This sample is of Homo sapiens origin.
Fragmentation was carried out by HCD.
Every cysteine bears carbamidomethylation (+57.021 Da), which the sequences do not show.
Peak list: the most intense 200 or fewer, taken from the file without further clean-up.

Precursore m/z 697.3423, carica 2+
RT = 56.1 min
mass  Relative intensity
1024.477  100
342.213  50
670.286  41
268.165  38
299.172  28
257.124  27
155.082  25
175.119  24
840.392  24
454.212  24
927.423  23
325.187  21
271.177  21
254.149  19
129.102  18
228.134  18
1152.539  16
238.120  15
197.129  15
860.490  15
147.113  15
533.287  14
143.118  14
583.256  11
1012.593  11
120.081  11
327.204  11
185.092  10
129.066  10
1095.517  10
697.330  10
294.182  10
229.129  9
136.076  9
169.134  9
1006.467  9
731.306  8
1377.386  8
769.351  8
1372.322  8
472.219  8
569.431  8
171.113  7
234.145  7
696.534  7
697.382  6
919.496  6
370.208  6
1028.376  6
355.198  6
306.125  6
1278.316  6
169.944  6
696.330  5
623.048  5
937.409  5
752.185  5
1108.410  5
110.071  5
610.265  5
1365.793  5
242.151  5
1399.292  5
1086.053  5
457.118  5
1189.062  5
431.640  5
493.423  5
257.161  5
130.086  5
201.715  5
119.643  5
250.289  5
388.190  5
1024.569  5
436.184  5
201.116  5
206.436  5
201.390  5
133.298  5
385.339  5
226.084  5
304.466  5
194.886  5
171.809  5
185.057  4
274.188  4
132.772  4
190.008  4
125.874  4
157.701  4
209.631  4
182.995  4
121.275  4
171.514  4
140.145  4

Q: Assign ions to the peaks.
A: 1024.477 y9+, 342.213 a5+, 670.286 y5+, 299.172 b4+, 840.392 y7+, 454.212 y3+, 927.423 y8+, 271.177 a4+, 129.102 y1-H2O+, 228.134 int(GLG), 1152.539 y11+, 147.113 y1+, 583.256 y4+, 120.081 immonium F, 129.066 b2+, 1095.517 y10+, 294.182 y2+, 1006.467 y9-H2O+, 769.351 y6+, 370.208 b5+, 355.198 int(PSAV), 242.151 b3+, 130.086 y1-NH3+

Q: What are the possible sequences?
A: AGLGAPSAVSECFK (99%)

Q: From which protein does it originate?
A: Myomesin-1 (MYOM1, P52179), residues 1017 to 1030.

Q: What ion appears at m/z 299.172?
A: The signal at m/z 299.172 corresponds to b4+, namely the first 4 residues (AGLG), charge 1+.